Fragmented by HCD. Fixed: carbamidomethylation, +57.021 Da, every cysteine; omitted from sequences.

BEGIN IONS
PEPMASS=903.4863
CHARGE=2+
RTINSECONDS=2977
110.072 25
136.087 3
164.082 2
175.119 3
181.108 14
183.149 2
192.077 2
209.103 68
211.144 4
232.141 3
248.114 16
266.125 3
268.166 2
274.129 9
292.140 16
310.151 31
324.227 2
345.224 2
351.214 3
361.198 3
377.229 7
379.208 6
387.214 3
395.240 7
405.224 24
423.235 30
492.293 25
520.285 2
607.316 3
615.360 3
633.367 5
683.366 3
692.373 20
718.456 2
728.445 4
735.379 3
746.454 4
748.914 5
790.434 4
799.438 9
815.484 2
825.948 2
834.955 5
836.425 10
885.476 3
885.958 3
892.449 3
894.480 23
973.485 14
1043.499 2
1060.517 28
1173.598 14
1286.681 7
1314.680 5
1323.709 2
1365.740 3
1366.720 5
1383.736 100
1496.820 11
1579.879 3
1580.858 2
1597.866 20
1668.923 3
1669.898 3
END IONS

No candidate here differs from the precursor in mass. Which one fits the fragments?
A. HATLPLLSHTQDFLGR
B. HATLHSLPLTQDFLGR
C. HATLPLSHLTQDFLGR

Pick A, HATLPLLSHTQDFLGR.

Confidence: 0.99
Explained peaks: 175.12 -> y1; 232.14 -> y2; 345.22 -> y3; 492.29 -> y4; 607.32 -> y5; 735.38 -> y6; 836.43 -> y7; 973.49 -> y8; 1060.52 -> y9; 1173.60 -> y10; 1286.68 -> y11; 1383.74 -> y12; 692.37 -> y12²⁺; 1496.82 -> y13; 748.91 -> y13²⁺; 1597.87 -> y14; 799.44 -> y14²⁺; 834.96 -> y15²⁺; 209.10 -> b2; 310.15 -> b3; 423.24 -> b4; 520.29 -> b5; 633.37 -> b6; 746.45 -> b7; 1314.68 -> b12; 1043.50 -> y9-NH3; 1366.72 -> y12-NH3; 683.37 -> y12-H2O²⁺; 790.43 -> y14-H2O²⁺; 825.95 -> y15-H2O²⁺; 292.14 -> b3-H2O; 405.22 -> b4-H2O; 615.36 -> b6-H2O; 728.45 -> b7-H2O; 815.48 -> b8-H2O; 181.11 -> a2; 395.24 -> a4; 718.46 -> a7; 894.48 -> parent-H2O²⁺; 183.15 -> int(LP-CO); 211.14 -> int(LP); 324.23 -> int(LPL); 110.07 -> imm H